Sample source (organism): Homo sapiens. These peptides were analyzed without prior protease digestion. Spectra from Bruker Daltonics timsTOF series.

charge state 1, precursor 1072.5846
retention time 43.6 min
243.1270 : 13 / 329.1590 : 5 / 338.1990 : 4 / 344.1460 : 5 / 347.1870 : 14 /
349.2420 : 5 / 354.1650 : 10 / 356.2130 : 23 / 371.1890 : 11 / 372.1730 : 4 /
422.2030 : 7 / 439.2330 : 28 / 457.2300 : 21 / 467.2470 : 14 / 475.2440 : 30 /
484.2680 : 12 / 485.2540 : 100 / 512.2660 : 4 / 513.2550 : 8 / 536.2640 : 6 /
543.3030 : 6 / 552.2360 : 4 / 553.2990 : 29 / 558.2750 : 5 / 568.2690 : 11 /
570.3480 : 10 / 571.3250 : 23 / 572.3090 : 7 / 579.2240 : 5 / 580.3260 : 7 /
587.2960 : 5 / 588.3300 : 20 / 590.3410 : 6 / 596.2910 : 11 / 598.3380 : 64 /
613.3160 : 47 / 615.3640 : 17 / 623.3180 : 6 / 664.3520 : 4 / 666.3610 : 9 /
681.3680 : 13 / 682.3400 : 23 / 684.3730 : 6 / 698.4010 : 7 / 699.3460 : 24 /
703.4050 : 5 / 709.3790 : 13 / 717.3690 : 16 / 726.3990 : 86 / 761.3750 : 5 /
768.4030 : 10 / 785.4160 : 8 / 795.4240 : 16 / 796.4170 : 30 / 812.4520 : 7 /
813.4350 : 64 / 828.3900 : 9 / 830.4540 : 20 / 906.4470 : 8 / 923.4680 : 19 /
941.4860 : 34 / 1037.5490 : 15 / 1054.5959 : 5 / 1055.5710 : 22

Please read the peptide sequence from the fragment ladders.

The precursor, m/z 1072.5846 with charge state 1+, has neutral mass 1071.577 Da.

y ladder from the C-terminus, baseline water + proton = 19.018:
y(n) 347.1870: +328.1692 = a stretch that the mass alone does not identify
y(n) 475.2440: +128.0570 = Q
y(n) 588.3300: +113.0860 = L/I
y(n) 717.3690: +129.0390 = E
y(n) 830.4540: +113.0850 = L/I
Subtract the last y ion from the whole peptide (MH+): 242.13 = maybe E + L/I, or K + N; order not shown

b ions, from the N-terminus, starting at a proton (1.007):
b2 243.1270: +242.1197 = maybe E + L/I, or K + N, or N + Q; order not shown
b3 356.2130: +113.0860 = L/I
b4 485.2540: +129.0410 = E
b5 598.3380: +113.0840 = L/I
b6 726.3990: +128.0610 = Q
b7 813.4350: +87.0360 = S
b8 941.4860: +128.0510 = Q
Delta mass, final b ion to full peptide (MH+ minus water): 113.09 = L/I

The steps fix <242.1197>LELQSQL, where a mass stands for residues that they leave open. L = Leu or Ile.

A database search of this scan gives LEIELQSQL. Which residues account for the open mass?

242.1197: LE, 242.127 by calculation
The whole peptide comes to 1071.581 Da, against 1071.577 measured.

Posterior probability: 99%
Peak assignments:
485.25  b4
726.40  b6
598.34  b5
813.44  b7
941.49  b8
475.24  y4
699.35  y6-H2O
356.21  b3
457.23  y4-H2O
588.33  y5
830.45  y7
923.47  b8-H2O
717.37  y6
795.42  b7-H2O
347.19  y3
467.25  b4-H2O
243.13  b2
709.38  b6-NH3
484.27  int IELQ
371.19  int ELQ
570.35  a5
354.17  int EIE-H2O
580.33  b5-H2O
698.40  a6
812.45  y7-H2O
372.17  int EIE